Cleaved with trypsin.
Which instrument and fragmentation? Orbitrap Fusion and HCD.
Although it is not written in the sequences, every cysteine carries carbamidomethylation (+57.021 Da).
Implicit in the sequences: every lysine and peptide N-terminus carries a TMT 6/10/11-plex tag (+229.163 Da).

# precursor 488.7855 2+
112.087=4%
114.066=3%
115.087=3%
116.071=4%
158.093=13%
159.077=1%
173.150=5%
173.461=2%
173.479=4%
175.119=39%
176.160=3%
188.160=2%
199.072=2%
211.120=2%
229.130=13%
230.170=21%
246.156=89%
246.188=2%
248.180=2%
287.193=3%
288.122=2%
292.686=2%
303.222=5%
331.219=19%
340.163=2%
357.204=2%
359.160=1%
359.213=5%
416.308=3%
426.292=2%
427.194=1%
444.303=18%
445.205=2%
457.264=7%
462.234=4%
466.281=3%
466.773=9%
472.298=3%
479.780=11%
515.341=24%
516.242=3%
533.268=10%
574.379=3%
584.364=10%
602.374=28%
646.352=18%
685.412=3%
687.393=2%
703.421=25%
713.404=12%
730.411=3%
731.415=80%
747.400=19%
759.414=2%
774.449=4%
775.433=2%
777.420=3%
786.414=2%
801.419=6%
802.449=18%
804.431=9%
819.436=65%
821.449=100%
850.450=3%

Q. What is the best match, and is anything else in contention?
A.
* TIASEAR 99%

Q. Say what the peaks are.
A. 175.119: y1 | 246.156: y2 | 462.234: y4 | 533.268: y5 | 646.352: y6 | 331.219: b1 | 444.303: b2 | 515.341: b3 | 602.374: b4 | 731.415: b5 | 802.449: b6 | 158.093: y1-17 | 229.130: y2-17 | 445.205: y4-17 | 516.242: y5-17 | 426.292: b2-18 | 584.364: b4-18 | 713.404: b5-18 | 303.222: a1 | 416.308: a2 | 574.379: a4 | 703.421: a5 | 479.780: precursor-18(2+) | 159.077: internal-AS | 288.122: internal-ASE | 112.087: imm(R-17) | 230.170: tag ion

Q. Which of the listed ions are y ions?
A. y1, y2, y4, y5 and y6.

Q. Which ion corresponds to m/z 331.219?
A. m/z 331.219 is labelled b1, which refers to the first residue (T), charge 1+.